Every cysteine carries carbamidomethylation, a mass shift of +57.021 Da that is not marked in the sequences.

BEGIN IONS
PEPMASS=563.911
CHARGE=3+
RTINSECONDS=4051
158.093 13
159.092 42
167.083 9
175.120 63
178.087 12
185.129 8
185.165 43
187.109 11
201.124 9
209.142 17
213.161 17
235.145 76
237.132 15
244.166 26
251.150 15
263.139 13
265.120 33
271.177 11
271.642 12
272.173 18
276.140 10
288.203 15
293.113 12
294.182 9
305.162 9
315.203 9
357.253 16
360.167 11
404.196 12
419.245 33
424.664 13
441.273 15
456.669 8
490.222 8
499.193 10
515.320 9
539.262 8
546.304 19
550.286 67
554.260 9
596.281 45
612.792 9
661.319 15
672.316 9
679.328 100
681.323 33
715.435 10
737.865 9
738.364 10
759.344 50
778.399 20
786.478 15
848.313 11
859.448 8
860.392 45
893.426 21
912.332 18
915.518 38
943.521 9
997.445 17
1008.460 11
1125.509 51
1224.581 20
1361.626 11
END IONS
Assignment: M[Oxidation]KQMM[Oxidation]DDVEMMIR (0.60); else M[Oxidation]KQM[Oxidation]MDDVEMMIR (0.35)
Neutral mass: 1688.711 Da
Fragment matches (first sequence): y1-NH3 = 158.093, y1 = 175.120, y2-NH3 = 271.177, b2 = 276.140, y2 = 288.203, b3 = 404.196, y3 = 419.245, b7(2+) = 456.669, y4 = 550.286, y5-H2O = 661.319, y5 = 679.328, y6 = 778.399, y7 = 893.426, b7 = 912.332, y8 = 1008.460
Probable co-eluting peptide: VYEGSGWLHVGAHTYGYNSR (4+), giving b2 = 263.139, y4 = 539.262, y5 = 596.281, y6 = 759.344, y7 = 860.392, y10 = 1125.509, y11 = 1224.581

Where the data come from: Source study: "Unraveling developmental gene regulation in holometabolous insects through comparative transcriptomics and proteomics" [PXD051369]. Sample source (organism): Bombyx mori. Recorded for this sample: material: whole animal; time: pupa, day 3 post-pupation; stage: pupa. Peptides were produced with trypsin as the protease. The spectra come from Orbitrap Exploris 480, and fragmentation was by HCD.